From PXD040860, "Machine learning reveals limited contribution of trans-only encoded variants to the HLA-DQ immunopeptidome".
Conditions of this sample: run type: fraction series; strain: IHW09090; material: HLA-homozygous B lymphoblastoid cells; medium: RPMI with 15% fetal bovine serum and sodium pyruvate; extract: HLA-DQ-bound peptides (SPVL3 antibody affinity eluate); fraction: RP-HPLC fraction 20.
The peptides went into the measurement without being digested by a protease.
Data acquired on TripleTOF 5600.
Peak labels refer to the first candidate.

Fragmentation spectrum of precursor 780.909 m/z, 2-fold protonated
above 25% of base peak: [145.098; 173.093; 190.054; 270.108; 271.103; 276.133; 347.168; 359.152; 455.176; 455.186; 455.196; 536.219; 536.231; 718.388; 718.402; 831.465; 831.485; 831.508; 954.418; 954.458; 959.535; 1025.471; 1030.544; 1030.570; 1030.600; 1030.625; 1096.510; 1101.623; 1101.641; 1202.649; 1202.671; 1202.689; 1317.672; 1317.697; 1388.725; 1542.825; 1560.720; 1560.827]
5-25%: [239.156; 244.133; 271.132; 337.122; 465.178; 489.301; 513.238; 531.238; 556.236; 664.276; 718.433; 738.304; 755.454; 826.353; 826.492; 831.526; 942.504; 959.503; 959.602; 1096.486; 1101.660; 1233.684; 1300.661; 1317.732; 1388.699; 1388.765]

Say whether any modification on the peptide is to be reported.
Modifications to report: none.

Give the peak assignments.
145.098 → a(2)
173.093 → b(2)
244.133 → b(3)
359.152 → b(4)
489.301 → y(3)
513.238 → b(6)-18
531.238 → b(6)
718.402 → y(5)
831.485 → y(6)
942.504 → y(7)-17
959.535 → y(7)
1030.570 → y(8)
1101.623 → y(9)
1202.671 → y(10)
1300.661 → y(11)-17
1317.697 → y(11)
1388.725 → y(12)
1560.827 → prec

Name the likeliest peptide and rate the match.
1. TAADTAAQITQRKW (confidence 99%)

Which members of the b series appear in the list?
b2, b3, b4 and b6.